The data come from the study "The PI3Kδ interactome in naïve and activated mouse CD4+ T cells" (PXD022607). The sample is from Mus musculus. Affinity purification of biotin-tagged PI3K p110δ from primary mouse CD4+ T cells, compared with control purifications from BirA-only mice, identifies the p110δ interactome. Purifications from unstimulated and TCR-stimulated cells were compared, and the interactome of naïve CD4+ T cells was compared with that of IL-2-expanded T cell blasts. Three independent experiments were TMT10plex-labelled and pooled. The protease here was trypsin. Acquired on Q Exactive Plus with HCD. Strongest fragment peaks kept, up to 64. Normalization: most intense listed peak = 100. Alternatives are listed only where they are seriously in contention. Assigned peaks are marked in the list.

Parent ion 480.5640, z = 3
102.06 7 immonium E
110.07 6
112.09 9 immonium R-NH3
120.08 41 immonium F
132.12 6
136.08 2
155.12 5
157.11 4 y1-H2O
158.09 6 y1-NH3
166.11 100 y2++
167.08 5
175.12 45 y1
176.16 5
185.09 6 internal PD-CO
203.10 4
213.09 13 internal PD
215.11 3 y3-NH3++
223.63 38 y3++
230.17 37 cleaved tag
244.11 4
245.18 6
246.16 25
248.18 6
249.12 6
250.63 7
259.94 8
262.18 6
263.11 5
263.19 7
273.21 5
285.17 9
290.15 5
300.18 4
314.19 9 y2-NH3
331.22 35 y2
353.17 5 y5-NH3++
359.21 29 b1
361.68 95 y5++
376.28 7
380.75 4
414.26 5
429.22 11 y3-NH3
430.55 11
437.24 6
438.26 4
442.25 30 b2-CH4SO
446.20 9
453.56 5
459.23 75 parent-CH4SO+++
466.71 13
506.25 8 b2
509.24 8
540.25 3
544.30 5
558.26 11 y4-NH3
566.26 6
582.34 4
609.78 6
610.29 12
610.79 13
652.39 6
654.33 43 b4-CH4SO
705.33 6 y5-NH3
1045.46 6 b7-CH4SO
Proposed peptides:
1) (+229.16)-EM(+15.99)PDFEDRR	almost certain
Mods: a TMT 6/10/11-plex tag on the N-terminus and oxidation on M2 | Calculated monoisotopic mass: 1438.6714 Da | Bond coverage: 6 of 8 | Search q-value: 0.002 | Protein match: Dedicator of cytokinesis protein 2 (Dock2, Q8C3J5) | Protein's organism: Mus musculus | Neutral mass: 1438.670 Da | Order not fixed by the main ion series: P3-D4, F5-E6